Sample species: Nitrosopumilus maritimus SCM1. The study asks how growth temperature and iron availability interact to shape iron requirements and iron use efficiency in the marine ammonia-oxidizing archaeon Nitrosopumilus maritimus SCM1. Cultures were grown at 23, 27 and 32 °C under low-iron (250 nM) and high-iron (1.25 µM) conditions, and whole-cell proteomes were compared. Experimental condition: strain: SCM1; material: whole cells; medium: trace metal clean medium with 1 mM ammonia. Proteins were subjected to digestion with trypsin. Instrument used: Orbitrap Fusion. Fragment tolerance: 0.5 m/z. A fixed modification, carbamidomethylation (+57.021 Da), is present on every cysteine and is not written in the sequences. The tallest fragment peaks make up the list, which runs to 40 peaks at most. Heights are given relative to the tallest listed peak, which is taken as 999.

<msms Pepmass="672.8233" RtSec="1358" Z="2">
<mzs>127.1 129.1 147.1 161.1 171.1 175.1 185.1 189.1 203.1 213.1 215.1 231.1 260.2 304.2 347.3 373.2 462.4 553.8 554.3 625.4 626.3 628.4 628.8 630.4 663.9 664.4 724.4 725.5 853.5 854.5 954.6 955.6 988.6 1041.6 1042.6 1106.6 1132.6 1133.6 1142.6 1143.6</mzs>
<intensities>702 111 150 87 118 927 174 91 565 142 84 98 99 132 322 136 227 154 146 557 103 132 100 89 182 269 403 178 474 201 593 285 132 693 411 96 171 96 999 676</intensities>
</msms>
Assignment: AMTSTEVYDSLK (confidence 0.99)
Mods: none | Elemental formula: C57H93N13O22S | Share of listed intensity explained: 77% | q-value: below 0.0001 | Protein: Pyruvate flavodoxin/ferredoxin oxidoreductase domain protein (Nmar_0413, A9A5B0) | Species: Nitrosopumilus maritimus | Residues whose order the peaks leave open: A1-M2
Annotated peaks: 129.1 -> y1-H2O; 147.1 -> y1; 175.1 -> a2; 185.1 -> b2-H2O; 203.1 -> b2; 260.2 -> y2; 304.2 -> b3; 347.3 -> y3; 373.2 -> b4-H2O; 462.4 -> y4; 625.4 -> y5; 626.3 -> y5 isotope; 628.4 -> y11-H2O++; 663.9 -> precursor-H2O++; 724.4 -> y6; 725.5 -> y6 isotope; 853.5 -> y7; 854.5 -> y7 isotope; 954.6 -> y8; 955.6 -> y8 isotope; 1041.6 -> y9; 1042.6 -> y9 isotope; 1142.6 -> y10; 1143.6 -> y10 isotope